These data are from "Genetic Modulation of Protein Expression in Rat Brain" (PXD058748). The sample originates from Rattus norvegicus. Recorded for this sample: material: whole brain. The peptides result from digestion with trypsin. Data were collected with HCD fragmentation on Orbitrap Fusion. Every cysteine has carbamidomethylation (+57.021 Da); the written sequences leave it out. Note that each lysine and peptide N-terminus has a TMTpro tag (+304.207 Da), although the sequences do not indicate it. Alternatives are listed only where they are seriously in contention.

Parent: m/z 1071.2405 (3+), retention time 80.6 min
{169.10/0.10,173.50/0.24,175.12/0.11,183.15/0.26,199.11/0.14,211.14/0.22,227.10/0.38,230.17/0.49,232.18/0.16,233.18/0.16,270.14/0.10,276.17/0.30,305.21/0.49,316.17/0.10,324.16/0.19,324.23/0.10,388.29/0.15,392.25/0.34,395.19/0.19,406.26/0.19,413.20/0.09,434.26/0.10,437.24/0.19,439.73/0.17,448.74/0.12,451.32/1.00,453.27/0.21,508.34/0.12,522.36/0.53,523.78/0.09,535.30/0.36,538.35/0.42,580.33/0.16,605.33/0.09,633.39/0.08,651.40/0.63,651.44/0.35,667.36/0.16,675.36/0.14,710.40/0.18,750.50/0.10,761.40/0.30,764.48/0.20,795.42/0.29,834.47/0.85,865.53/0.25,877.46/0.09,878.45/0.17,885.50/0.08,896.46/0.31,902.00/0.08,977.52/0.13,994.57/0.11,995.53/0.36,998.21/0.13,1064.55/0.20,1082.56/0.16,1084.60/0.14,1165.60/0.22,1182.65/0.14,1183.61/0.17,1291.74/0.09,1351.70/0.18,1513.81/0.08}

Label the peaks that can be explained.
169.10: internal-PA; 183.15: internal-PI-28; 199.11: internal-TP; 211.14: internal-PI; 227.10: internal-PE; 270.14: internal-TPA; 305.21: tag ion; 324.16: internal-PEP; 324.23: internal-PII; 392.25: b1; 395.19: internal-PAPE; 437.24: internal-PEPI; 451.32: y1; 453.27: internal-EPII; 522.36: y2; 580.33: b3; 605.33: internal-PAPEPI; 633.39: y3-18; 651.40: y3; 667.36: b4; 764.48: y4; 795.42: b5; 865.53: y5; 878.45: b6-18; 896.46: b6; 977.52: b7-18; 994.57: y6; 995.53: b7; 1064.55: b8-18; 1082.56: b8; 1165.60: b9-18; 1182.65: y8; 1183.61: b9; 1351.70: b11

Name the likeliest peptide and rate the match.
SSTSQTVSTPAPEPIIESTETIEAK (99%)

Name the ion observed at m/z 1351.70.
m/z 1351.70: b11, the first 11 residues (SSTSQTVSTPA), charge 1+.